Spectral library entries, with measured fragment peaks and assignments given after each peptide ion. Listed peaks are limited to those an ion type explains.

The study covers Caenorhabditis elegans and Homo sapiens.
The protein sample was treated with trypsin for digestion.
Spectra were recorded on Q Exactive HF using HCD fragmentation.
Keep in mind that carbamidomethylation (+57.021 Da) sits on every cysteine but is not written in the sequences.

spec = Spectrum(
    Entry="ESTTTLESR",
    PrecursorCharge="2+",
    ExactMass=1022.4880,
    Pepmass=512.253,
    msms={74.061: (731, "immonium T"), 84.045: (305, "immonium E-H2O"), 86.097: (477, "immonium L/I"), 102.055: (482, "a1"), 112.088: (152, "immonium R-NH3"), 175.121: (721, "y1"), 189.087: (360, "a2"), 199.072: (466, "b2-H2O"), 217.082: (192, "b2"), 245.125: (156, "y2-NH3"), 262.151: (977, "y2"), 300.119: (136, "b3-H2O"), 391.195: (698, "y3"), 504.277: (950, "y4"), 587.315: (122, "y5-H2O"), 605.326: (999, "y5"), 706.374: (641, "y6"), 807.419: (267, "y7")}
)
Assignment confidence: near certain

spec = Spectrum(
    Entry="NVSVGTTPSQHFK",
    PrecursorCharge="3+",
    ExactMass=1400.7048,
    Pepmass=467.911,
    msms={101.071: (117, "immonium Q"), 110.072: (319, "immonium H"), 120.081: (389, "immonium F"), 129.103: (303, "y1-H2O"), 130.087: (188, "y1-NH3"), 147.113: (351, "y1"), 157.097: (64, "int(VG)"), 159.076: (80, "int(GT)"), 159.113: (679, "int(VS-CO)"), 169.097: (305, "int(VS-H2O)"), 171.113: (104, "int(TP-CO)"), 185.092: (108, "int(PS)"), 186.124: (999, "a2"), 187.108: (258, "int(VS)"), 197.092: (136, "b2-NH3"), 199.108: (93, "int(TP)"), 214.119: (279, "b2"), 226.119: (51, "int(SVG-H2O)"), 244.132: (61, "int(SVG)"), 283.141: (63, "b3-H2O"), 285.134: (59, "int(HF)"), 294.182: (108, "y2"), 372.196: (237, "y6^2+"), 413.716: (71, "y7-H2O^2+"), 431.242: (133, "y3"), 597.281: (72, "int(PSQHF)"), 646.335: (87, "y5"), 743.385: (380, "y6"), 844.435: (93, "y7"), 1002.505: (163, "y9")}
)
Assignment confidence: near certain

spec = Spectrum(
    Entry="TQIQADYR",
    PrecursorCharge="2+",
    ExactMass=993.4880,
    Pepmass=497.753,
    msms={74.061: (331, "a1"), 84.045: (249, "immonium Q-NH3"), 86.097: (999, "immonium L/I"), 88.040: (99, "immonium D"), 101.072: (198, "immonium Q"), 112.087: (103, "immonium R-NH3"), 136.076: (970, "immonium Y"), 158.093: (116, "y1-NH3"), 175.119: (421, "y1"), 212.103: (75, "b2-H2O"), 230.114: (371, "b2"), 338.182: (454, "y2"), 524.247: (83, "y4"), 652.308: (116, "y5"), 765.392: (237, "y6")}
)
Assignment confidence: near certain